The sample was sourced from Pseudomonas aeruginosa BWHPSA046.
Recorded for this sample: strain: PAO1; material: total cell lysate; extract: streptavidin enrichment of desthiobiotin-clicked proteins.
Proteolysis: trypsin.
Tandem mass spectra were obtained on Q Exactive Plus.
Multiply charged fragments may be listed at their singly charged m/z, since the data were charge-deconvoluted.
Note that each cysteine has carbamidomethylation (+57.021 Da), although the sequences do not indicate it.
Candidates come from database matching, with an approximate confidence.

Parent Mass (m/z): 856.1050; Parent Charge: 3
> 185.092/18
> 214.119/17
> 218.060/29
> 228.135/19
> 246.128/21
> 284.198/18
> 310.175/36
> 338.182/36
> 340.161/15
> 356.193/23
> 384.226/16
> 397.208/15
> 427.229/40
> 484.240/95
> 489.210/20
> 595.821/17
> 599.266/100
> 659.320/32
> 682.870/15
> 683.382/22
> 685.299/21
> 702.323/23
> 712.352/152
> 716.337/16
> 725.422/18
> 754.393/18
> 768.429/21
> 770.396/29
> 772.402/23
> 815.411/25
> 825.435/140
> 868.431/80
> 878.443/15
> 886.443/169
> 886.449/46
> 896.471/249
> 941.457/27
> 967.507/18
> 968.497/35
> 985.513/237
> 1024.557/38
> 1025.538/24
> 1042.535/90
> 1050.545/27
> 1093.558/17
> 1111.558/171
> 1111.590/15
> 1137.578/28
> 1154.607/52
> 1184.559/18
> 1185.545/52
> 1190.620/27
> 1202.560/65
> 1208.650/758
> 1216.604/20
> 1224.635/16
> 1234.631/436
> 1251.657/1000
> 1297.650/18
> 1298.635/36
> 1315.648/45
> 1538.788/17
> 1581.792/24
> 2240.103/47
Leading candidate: not identified